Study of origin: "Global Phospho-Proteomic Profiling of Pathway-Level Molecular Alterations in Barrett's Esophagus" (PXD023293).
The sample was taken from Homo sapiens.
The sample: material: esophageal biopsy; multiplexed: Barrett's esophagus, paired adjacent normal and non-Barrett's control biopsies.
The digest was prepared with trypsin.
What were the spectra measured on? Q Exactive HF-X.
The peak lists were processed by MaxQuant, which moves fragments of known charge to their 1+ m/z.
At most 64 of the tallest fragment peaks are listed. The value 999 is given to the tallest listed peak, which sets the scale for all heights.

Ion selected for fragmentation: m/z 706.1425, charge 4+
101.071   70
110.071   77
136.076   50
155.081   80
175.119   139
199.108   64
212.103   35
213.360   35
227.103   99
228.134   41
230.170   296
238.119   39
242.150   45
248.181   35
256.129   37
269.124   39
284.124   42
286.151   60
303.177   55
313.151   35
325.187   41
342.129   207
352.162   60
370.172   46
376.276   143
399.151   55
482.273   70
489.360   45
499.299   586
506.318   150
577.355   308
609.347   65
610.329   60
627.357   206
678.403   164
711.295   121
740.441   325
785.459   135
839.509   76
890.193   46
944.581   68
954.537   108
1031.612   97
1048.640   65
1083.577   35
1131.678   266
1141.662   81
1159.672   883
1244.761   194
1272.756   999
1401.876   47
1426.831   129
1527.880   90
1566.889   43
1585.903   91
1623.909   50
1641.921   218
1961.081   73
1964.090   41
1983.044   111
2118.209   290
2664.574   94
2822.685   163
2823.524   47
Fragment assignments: 1272.756 (b7) | 1159.672 (b6) | 499.299 (y4) | 740.441 (y6) | 230.170 (intact tag) | 1131.678 (a6) | 1641.921 (b12) | 342.129 (internal-PED) | 627.357 (y5) | 1244.761 (a7) | 175.119 (y1) | 1426.831 (b9) | 1983.044 (b15) | 954.537 (y8) | 227.103 (internal-PE) | 1031.612 (b5) | 1527.880 (b10) | 1141.662 (b6-H2O) | 155.081 (internal-PG) | 839.509 (y7) | 482.273 (y4-NH3) | 101.071 (Imm-Q) | 944.581 (b4) | 199.108 (internal-PE-CO) | 610.329 (y5-NH3) | 286.151 (y2-NH3) | 303.177 (y2) | 399.151 (internal-GPED) | 1623.909 (b12-H2O) | 370.172 (internal-PGTGG) | 242.150 (internal-QL) | 1566.889 (b11-H2O) | 284.124 (internal-GPE) | 325.187 (internal-QPV) | 228.134 (internal-VQ) | 238.119 (internal-PGT-H2O) | 256.129 (internal-PGT) | 1083.577 (y9) | 212.103 (internal-GGP) | 313.151 (internal-PGTG)
Leading candidate: (tmt)-VK(tmt)EESQLPGTGGPEDVLQPVQR
Match probability: 99%
Modified residues: a TMT 6/10/11-plex tag on the N-terminus and a TMT 6/10/11-plex tag on K2
Share of listed intensity explained: 72%
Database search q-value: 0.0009
Measured neutral mass: 2820.541 Da
Order not fixed by the main ion series: V1-E4, P8-G9, P19-V20